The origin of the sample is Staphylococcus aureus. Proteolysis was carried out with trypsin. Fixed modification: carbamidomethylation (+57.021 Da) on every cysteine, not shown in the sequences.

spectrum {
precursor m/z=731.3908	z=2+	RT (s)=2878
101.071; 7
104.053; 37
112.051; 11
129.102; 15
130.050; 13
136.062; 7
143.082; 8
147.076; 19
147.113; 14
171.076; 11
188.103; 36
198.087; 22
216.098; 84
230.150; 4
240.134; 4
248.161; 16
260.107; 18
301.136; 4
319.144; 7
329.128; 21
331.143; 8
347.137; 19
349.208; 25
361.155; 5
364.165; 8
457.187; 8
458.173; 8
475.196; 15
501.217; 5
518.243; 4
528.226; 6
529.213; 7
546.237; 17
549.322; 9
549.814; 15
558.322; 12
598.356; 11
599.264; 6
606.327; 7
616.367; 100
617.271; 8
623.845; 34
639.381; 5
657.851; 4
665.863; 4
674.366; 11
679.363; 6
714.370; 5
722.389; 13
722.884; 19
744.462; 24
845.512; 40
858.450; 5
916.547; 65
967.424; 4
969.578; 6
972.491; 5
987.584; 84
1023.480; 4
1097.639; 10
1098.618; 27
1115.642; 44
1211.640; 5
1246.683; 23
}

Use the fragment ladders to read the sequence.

Charge 2+ and m/z 731.3908 put the neutral mass of the precursor at 1460.767 Da.

The y ions, taken from the C-terminus, build up from water plus a proton (19.018):
y1 147.113: +128.095 = K
y2 248.161: +101.048 = T
y3 349.208: +101.047 = T
y? 616.367: +267.159 = a gap, not read here
y? 744.462: +128.095 = K
y? 845.512: +101.050 = T
y? 916.547: +71.035 = A
y? 987.584: +71.037 = A
y? 1115.642: +128.058 = Q
y? 1246.683: +131.041 = M
Whole peptide (MH+) minus the last y ion: 215.09 = a gap that fits N + T, or Q + S (order open)

Reading from the N-terminal end, the b series starts at a proton (1.007):
b2 216.098: +215.091 = a gap that fits N + T, or Q + S (order open)
b3 347.137: +131.039 = M
b4 475.196: +128.059 = Q
b5 546.237: +71.041 = A
b6 617.271: +71.034 = A

Putting the steps together: [215.091]MQAATK[267.159]TTK. This is not a full sequence.

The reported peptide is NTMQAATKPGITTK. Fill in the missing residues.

215.091 Da is NT, whose residues add up to 215.091.
267.159 Da is PGI, whose residues add up to 267.158.
Whole peptide: calculated 1460.766 Da, measured 1460.767.

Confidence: confident
Peaks accounted for:
616.37,y6
987.58,y10
216.10,b2
916.55,y9
1115.64,y11
845.51,y8
104.05,M immonium
188.10,a2
623.85,y12++
1098.62,y11-NH3
349.21,y3
744.46,y7
1246.68,y12
198.09,b2-H2O
329.13,b3-H2O
722.88,precursor-NH3++
347.14,b3
260.11,internal-MQ
546.24,b5
248.16,y2
475.20,b4
129.10,y1-H2O
549.81,y11-NH3++
147.11,y1
722.39,precursor-H2O++
558.32,y11++
674.37,y13++
598.36,y6-H2O
1097.64,y11-H2O
549.32,y11-H2O++
617.27,b6
331.14,internal-MQA
143.08,internal-AA
458.17,b4-NH3
457.19,b4-H2O
529.21,b5-NH3
319.14,a3
101.07,Q immonium
599.26,b6-H2O
528.23,b5-H2O
969.58,y10-H2O
361.16,internal-TMQ
518.24,a5
230.15,y2-H2O